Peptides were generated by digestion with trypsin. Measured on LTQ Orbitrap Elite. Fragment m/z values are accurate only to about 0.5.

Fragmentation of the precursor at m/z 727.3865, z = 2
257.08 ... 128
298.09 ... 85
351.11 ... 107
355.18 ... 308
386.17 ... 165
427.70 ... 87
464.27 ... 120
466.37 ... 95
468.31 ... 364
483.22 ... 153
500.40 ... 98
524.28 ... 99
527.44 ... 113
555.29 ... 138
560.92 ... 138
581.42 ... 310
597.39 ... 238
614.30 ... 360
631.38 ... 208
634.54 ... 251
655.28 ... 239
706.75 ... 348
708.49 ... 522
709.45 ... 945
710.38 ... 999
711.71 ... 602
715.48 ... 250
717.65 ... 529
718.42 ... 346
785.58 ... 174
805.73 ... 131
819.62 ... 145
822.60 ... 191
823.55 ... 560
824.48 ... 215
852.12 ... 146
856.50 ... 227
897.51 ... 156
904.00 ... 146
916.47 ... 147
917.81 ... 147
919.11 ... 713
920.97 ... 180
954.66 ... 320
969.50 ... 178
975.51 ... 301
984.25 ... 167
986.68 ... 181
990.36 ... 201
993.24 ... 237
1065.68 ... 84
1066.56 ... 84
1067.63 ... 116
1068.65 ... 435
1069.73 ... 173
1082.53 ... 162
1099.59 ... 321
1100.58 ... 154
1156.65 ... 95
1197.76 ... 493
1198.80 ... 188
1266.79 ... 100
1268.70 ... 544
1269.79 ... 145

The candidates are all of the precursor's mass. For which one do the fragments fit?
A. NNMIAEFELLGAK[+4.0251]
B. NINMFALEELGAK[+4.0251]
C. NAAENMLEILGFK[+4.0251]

Best fit: C
Matched b and y ions by option: 1 for A, 1 for B and 18 for C.

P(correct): 0.99
Ion assignments:
257.08 b3
298.09 y2
355.18 y3
386.17 b4
468.31 y4
483.22 b5-NH3
581.42 y5
631.38 b6
710.38 y6
823.55 y7
824.48 y7 13C
954.66 y8
969.50 b9-NH3
1068.65 y9
1069.73 y9 13C
1082.53 b10-NH3
1099.59 b10
1100.58 b10 13C
1156.65 b11
1197.76 y10
1198.80 y10 13C
1268.70 y11
1269.79 y11 13C